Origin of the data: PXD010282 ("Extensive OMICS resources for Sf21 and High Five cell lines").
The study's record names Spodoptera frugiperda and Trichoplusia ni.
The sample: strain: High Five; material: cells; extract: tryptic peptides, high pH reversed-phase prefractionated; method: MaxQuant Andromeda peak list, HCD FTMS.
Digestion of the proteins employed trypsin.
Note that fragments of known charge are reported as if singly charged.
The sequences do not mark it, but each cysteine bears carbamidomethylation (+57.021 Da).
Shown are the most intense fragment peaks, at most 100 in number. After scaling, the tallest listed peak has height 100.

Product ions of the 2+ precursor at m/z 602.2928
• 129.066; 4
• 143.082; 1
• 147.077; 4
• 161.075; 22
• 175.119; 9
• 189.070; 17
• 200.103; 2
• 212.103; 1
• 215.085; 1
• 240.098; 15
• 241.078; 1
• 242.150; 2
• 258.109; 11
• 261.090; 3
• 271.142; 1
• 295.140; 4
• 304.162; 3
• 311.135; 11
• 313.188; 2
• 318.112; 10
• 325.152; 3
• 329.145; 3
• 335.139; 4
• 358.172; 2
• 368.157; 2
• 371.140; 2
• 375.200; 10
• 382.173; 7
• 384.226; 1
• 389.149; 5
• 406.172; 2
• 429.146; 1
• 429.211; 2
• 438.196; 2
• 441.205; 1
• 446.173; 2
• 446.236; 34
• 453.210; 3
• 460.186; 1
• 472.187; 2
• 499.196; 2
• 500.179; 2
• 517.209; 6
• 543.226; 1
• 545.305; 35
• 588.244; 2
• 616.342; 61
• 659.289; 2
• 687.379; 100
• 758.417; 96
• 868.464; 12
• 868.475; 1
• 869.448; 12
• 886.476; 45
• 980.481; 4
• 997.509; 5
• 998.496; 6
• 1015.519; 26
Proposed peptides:
* GMEQAAAVAAER	0.99
Mods: none | Calculated mass: 1202.5714 Da | Share of listed intensity explained: 92% | Bonds covered: 10 of 11 | Neutral mass: 1202.571 Da | Stretches of unproven order: G1-M2
What each peak is: 143.082 internal-AA | 161.075 a2 | 175.119 y1 | 189.070 b2 | 200.103 internal-QA | 240.098 internal-EQ-H2O | 242.150 internal-AAV | 258.109 internal-EQ | 261.090 internal-ME | 271.142 internal-QAA | 304.162 y2 | 311.135 internal-EQA-H2O | 313.188 internal-AAAV | 318.112 b3 | 329.145 internal-EQA | 358.172 y3-NH3 | 371.140 internal-MEQ-H2O | 375.200 y3 | 389.149 internal-MEQ | 429.146 b4-NH3 | 429.211 y4-NH3 | 446.173 b4 | 446.236 y4 | 460.186 internal-MEQA | 499.196 b5-H2O | 500.179 b5-NH3 | 517.209 b5 | 545.305 y5 | 588.244 b6 | 616.342 y6 | 659.289 b7 | 687.379 y7 | 758.417 y8 | 868.464 y9-H2O | 869.448 y9-NH3 | 886.476 y9 | 997.509 y10-H2O | 998.496 y10-NH3 | 1015.519 y10